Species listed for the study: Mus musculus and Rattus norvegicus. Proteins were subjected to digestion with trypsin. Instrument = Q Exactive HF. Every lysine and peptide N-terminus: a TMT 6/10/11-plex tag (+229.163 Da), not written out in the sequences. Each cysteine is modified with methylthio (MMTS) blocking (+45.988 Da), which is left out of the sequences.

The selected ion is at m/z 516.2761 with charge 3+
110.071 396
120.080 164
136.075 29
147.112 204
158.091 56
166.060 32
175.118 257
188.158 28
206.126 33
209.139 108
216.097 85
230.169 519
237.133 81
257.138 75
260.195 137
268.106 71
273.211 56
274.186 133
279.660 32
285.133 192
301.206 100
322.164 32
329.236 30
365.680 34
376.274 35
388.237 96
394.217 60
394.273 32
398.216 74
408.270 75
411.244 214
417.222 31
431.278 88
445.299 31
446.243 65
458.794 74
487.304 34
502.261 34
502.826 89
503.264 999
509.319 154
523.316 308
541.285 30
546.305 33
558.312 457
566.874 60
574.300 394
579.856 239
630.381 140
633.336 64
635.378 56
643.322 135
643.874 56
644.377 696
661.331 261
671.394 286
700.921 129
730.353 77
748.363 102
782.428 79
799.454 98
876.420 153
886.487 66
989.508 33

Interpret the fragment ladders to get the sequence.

Precursor record: m/z 516.2761 | charge 3+ | neutral mass 1545.806 Da.

With water plus a proton (19.018) as the starting point, the y ladder from the C-terminus reads:
y1 175.118: +156.100 = R
y2 274.186: +99.068 = V
y3 411.244: +137.058 = H
y4 558.312: +147.068 = F
y5 671.394: +113.082 = L/I
y6 799.454: +128.060 = Q
y7 886.487: +87.033 = S
Last y -> MH+ (whole peptide): 660.33 = an unassigned stretch

In the b series, reading runs from the N-terminus and begins at a proton (1.007):
b1 301.206: +300.199 = A with the terminal +229.16
b2 388.237: +87.031 = S
b3 503.264: +115.027 = D
b4 574.300: +71.036 = A
b5 661.331: +87.031 = S
b6 748.363: +87.032 = S
b7 876.420: +128.057 = Q
b8 989.508: +113.088 = L/I

The peptide assignment is ASDASSQLFHVR, for which the calculated mass is 1545.810 Da. The steps do not tell L from I, so the letters chosen there are not shown by the ladders.

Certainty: 99%
Peak annotations:
- 175.12: y1
- 274.19: y2
- 411.24: y3
- 206.13: y3(2+)
- 558.31: y4
- 279.66: y4(2+)
- 671.39: y5
- 799.45: y6
- 886.49: y7
- 301.21: b1
- 388.24: b2
- 503.26: b3
- 574.30: b4
- 661.33: b5
- 748.36: b6
- 876.42: b7
- 989.51: b8
- 158.09: y1-NH3
- 394.22: y3-NH3
- 541.29: y4-NH3
- 782.43: y6-NH3
- 643.32: b5-H2O
- 730.35: b6-H2O
- 273.21: a1
- 546.31: a4
- 633.34: a5
- 209.14: int HV-CO
- 216.10: int SQ
- 237.13: int HV
- 257.14: int FH-CO
- 285.13: int FH
- 398.22: int LFH
- 110.07: immonium H
- 120.08: immonium F
- 230.17: intact tag